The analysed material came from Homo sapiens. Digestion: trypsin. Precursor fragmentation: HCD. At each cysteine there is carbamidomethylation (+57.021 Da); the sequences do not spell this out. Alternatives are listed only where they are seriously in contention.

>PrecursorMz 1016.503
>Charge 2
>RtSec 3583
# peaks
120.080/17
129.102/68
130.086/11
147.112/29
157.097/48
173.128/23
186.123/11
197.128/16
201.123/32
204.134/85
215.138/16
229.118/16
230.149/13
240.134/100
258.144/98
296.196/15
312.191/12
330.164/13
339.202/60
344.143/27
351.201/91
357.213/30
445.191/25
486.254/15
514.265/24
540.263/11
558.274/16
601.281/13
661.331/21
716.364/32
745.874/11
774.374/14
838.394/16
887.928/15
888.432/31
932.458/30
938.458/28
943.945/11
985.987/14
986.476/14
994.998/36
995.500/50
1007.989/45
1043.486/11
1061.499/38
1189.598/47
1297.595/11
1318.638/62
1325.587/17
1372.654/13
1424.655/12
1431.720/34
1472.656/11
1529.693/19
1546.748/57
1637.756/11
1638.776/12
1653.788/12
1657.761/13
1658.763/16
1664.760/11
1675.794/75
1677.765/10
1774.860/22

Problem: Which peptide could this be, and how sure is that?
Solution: (carb)-LTVEDLEKERDFYFGK
Confidence in the match: almost certain

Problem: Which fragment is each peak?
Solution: 240.13: b2-18, 258.14: b2, 351.20: y3, 204.13: y2, 1675.79: y13, 129.10: a1, 1318.64: y10, 339.20: b3-18, 1546.75: y12, 157.10: b1, 1189.60: y9, 1007.99: precursor-17^2+, 1061.50: y8, 1431.72: y11, 201.12: internal-TV, 716.36: y11^2+, 888.43: y14^2+ M+1, 932.46: y7, 357.21: b3, 147.11: y1, 938.46: y15^2+, 344.14: internal-VED, 445.19: internal-TVED, 514.27: y4, 173.13: internal-TV-28, 1774.86: y14, 661.33: y5, 120.08: imm. F, 838.39: y13^2+, 1658.76: y13-17, 229.12: internal-VE, 486.25: b4, 887.93: y14^2+, 601.28: b5, 230.15: a2, 330.16: internal-TVE, 1043.49: y8-18, 186.12: y2-18, 130.09: y1-17, 1664.76: b13-17